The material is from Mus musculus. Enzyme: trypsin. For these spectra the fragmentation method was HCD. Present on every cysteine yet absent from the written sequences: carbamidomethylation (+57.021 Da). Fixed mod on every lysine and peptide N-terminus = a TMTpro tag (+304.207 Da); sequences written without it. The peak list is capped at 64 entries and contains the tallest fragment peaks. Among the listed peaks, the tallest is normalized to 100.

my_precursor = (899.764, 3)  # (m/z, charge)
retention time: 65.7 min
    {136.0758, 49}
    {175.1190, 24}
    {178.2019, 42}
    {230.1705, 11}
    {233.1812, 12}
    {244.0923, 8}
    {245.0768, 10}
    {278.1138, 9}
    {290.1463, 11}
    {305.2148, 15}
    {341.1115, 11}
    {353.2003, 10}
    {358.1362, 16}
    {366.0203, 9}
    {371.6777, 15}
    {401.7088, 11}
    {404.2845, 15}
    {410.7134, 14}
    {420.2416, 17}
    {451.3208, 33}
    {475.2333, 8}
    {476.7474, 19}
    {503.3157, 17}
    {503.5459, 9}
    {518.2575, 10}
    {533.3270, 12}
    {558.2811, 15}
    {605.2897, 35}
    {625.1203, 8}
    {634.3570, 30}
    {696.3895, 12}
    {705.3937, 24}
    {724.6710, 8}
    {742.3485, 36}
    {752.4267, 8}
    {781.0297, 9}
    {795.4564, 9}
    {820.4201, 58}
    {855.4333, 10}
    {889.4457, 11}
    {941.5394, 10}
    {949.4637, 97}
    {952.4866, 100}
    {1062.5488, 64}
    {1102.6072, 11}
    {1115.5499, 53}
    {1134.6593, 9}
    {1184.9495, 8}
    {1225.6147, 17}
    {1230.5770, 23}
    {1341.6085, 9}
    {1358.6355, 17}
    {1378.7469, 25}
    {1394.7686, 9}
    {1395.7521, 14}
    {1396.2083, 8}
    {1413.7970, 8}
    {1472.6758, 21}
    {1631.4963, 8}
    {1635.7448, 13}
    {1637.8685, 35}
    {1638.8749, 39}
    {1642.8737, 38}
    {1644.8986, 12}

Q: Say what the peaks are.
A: Imm-Y = 136.0758, y(1) = 175.1190, internal DQ = 244.0923, internal DE = 245.0768, internal NY = 278.1138, y(2) = 290.1463, intact tag = 305.2148, internal DQN = 358.1362, y(6)++ = 371.6777, y(8)++ = 476.7474, b(2) = 503.3157, y(4) = 518.2575, y(9)++ = 558.2811, y(5) = 605.2897, b(3) = 634.3570, b(4) = 705.3937, y(6) = 742.3485, b(5) = 820.4201, y(7) = 855.4333, b(6) = 949.4637, y(8) = 952.4866, b(7) = 1062.5488, y(9) = 1115.5499, b(8) = 1225.6147, y(12) = 1472.6758, y(13) = 1635.7448

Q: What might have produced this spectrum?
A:
  PTMADELYDQNYPIHSVEDR [firm, 99%]

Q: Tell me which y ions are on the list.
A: y1, y2, y4, y5, y6, y7, y8, y9, y12 and y13.

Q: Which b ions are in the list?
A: b2, b3, b4, b5, b6, b7 and b8.

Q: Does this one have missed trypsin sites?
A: Zero missed sites.

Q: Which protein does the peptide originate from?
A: Glycine amidinotransferase, mitochondrial (Gatm, Q9D964), residues 216 to 235.